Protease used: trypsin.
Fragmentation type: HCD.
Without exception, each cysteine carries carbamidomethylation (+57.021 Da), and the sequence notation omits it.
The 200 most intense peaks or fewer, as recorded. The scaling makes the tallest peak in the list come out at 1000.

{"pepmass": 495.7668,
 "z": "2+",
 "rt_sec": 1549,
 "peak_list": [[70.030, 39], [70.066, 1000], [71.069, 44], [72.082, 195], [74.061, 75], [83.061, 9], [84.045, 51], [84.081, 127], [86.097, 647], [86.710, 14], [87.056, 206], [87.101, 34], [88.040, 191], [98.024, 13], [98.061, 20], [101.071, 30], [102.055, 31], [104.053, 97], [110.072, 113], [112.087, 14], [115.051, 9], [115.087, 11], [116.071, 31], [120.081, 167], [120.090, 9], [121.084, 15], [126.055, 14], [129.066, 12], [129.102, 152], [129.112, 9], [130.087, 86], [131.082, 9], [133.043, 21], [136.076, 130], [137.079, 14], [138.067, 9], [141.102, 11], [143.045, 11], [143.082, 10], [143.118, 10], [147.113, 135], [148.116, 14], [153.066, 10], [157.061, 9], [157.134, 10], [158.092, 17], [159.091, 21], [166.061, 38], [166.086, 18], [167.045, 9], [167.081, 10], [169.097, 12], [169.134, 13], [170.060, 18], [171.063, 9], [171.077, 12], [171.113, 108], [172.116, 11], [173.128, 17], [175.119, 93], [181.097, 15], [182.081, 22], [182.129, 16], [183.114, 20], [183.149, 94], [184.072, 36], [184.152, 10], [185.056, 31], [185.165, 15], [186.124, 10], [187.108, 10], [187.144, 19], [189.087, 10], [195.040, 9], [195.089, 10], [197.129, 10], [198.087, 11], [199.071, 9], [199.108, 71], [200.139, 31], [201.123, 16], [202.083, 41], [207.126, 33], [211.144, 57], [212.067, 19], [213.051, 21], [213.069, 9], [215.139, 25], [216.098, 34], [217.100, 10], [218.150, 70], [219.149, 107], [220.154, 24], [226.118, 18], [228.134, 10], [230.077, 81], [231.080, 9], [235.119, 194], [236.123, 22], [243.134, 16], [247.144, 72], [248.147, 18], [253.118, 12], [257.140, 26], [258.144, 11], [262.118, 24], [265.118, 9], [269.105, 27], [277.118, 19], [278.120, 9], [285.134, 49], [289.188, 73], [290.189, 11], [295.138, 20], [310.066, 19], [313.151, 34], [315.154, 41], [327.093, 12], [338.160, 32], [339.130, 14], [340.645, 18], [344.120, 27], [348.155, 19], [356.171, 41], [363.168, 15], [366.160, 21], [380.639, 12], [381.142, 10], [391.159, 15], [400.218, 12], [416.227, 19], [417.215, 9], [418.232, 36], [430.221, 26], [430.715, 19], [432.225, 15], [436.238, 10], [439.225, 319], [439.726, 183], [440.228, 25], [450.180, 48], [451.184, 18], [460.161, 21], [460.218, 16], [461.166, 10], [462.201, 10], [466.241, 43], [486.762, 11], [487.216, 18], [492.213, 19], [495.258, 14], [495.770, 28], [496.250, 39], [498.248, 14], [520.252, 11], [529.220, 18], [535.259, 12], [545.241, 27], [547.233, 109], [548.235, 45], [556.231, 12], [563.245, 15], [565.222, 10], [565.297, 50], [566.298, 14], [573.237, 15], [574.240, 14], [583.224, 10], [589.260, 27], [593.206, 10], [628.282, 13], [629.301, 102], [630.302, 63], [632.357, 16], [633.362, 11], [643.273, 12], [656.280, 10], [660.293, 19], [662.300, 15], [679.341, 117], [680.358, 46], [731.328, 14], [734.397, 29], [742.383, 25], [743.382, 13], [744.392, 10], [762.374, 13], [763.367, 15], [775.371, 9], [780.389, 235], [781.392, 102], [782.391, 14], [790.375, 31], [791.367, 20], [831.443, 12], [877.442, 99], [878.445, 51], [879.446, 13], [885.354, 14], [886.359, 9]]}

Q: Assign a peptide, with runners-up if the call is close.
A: LPTNFEAAK (prob. 99%)

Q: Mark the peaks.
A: 70.066 P immonium | 71.069 P immonium M+1 | 74.061 T immonium | 84.045 E-H2O immonium | 84.081 K-NH3 immonium | 86.097 L/I immonium | 87.056 N immonium | 87.101 L/I immonium M+1 | 102.055 E immonium | 115.087 internal-AA-CO | 120.081 F immonium | 121.084 F immonium M+1 | 129.102 y1-H2O | 130.087 y1-NH3 | 143.082 internal-AA | 147.113 y1 | 148.116 y1 M+1 | 171.113 internal-PT-CO | 172.116 internal-PT-CO M+1 | 181.097 internal-PT-H2O | 183.149 a2 | 184.152 a2 M+1 | 198.087 internal-TN-H2O | 199.108 internal-PT | 200.139 y2-H2O | 201.123 y2-NH3 | 211.144 b2 | 216.098 internal-TN | 217.100 internal-TN M+1 | 218.150 y2 | 262.118 internal-NF | 277.118 internal-FE | 289.188 y3 | 290.189 y3 M+1 | 295.138 internal-PTN-H2O | 313.151 internal-PTN | 348.155 internal-FEA | 363.168 internal-TNF | 391.159 internal-NFE | 400.218 y4-H2O | 418.232 y4 | 430.221 y8-H2O^2 | 430.715 y8-NH3^2 | 439.225 y8^2 | 439.726 y8^2 M+1 | 440.228 y8^2 M+2 | 460.218 internal-PTNF | 462.201 internal-NFEA | 486.762 precursor-H2O^2 | 492.213 internal-TNFE | 495.770 precursor^2 | 565.297 y5 | 566.298 y5 M+1 | 589.260 internal-PTNFE | 679.341 y6 | 762.374 y7-H2O | 763.367 y7-NH3 | 780.389 y7 | 781.392 y7 M+1 | 782.391 y7 M+2 | 877.442 y8 | 878.445 y8 M+1 | 879.446 y8 M+2